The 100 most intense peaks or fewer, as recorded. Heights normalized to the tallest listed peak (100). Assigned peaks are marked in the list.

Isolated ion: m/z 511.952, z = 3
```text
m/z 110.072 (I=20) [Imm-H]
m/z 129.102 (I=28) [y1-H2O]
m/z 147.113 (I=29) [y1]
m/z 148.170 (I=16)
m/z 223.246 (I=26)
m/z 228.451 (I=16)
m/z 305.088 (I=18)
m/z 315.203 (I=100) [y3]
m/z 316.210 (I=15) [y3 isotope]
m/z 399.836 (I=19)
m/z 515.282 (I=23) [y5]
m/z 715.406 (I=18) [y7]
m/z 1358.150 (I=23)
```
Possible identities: {"NTHAKPAVTVAEPAK": 0.90}
Modifications: none
Chemical formula: C67H112N20O21
Bond coverage: 4 of 14
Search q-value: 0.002
Protein match: EDE1 protein (SMACR_08160, A0A8S8ZCT8)
Location: 933-947
Measured neutral mass: 1532.834 Da
Order taken from the database: N1-V8, T9-V10, A11-E12, P13-A14

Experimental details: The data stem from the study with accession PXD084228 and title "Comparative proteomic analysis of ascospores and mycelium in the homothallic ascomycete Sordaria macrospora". The sample was sourced from Sordaria macrospora. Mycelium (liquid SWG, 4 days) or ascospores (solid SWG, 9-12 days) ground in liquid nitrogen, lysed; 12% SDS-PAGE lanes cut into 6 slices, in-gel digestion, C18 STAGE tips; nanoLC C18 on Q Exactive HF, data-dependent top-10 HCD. Sample details: genotype: wild type; medium: SWG medium. The digesting enzyme was trypsin. The peptide ions were fragmented by HCD; the mass spectrometer was Q Exactive HF.